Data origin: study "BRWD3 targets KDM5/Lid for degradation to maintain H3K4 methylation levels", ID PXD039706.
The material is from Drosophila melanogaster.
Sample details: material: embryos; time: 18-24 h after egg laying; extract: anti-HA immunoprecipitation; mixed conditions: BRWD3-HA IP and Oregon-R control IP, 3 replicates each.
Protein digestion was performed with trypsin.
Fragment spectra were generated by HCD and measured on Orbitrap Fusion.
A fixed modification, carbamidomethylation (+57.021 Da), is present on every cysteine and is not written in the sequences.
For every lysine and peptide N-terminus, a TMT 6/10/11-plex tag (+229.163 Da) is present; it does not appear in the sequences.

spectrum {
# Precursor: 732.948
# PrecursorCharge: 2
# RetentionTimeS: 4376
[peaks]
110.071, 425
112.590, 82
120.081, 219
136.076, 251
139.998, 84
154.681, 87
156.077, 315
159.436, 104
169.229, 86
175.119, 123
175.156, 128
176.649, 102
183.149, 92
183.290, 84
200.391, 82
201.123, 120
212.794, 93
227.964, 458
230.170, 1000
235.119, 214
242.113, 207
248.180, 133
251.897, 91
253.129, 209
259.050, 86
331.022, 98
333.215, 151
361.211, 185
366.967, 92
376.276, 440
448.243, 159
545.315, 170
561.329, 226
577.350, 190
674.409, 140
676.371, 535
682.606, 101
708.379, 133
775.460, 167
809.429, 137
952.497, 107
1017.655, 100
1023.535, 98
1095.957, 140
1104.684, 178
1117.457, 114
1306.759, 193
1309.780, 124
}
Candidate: MSLITLSNK (0.99)
Mods: only the fixed ones
Monoisotopic mass: 1463.8787 Da
Share of listed intensity explained: 33%
Bond coverage: 7 of 8
Protein: LD36817p (CtsL2, Q7K0S6)
Protein positions: 65-73
Species: Drosophila melanogaster
Labelled peaks: 376.276: y_1 +K, 577.350: y_3 +SN, 1017.655: y_7, 1104.684: y_8 +S, 361.211: b_1 +M, 448.243: b_2 +S, 561.329: b_3 +L, 674.409: b_4 +I, 775.460: b_5 +T, 333.215: a_1, 230.170: tag ion